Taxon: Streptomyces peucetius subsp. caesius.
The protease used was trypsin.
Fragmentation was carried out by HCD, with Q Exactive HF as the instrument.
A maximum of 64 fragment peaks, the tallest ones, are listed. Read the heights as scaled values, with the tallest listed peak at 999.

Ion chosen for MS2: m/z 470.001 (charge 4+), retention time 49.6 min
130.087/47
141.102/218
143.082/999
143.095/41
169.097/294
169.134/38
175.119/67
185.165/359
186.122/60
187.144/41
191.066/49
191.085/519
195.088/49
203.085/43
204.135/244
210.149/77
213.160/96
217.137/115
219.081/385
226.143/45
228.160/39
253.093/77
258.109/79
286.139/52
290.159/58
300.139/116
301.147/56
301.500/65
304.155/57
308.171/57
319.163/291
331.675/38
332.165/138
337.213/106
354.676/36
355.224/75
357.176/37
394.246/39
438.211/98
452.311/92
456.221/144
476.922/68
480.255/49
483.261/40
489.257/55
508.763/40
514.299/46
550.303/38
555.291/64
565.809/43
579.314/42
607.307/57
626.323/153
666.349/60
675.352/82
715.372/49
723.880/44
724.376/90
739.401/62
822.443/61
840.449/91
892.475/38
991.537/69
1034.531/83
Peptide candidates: {"SMIVPAMLGHTIAVHN(deam)GK": 0.99}
Mods: deamidation on N16
Elemental formula: C82H137N23O23S2
Monoisotopic mass: 1875.9699 Da
Backbone bonds with an ion: 13 of 17
Protein: Small ribosomal subunit protein uS19 (rpsS, A0ABY6IAB1)
Residues: 38-55
Precursor neutral mass: 1875.975 Da
Order taken from the database: S1-M2, A6-L8, G17-K18
Peak assignments: y2 = 204.135, y3 = 319.163, y4 = 456.221, y5 = 555.291, y6 = 626.323, y7 = 739.401, y8 = 840.449, y9++ = 489.257, y10 = 1034.531, y13++ = 675.352, y14++ = 723.880, b2 = 219.081, b3 = 332.165, y1-NH3 = 130.087, y2-H2O = 186.122, y4-H2O = 438.211, y8-H2O = 822.443, y9-H2O++ = 480.255, y10-H2O++ = 508.763, y11-NH3++ = 565.809, y13-H2O++ = 666.349, y14-NH3++ = 715.372, a2 = 191.085, int PAM = 300.139, int LGH = 308.171, int PAMLGH = 607.307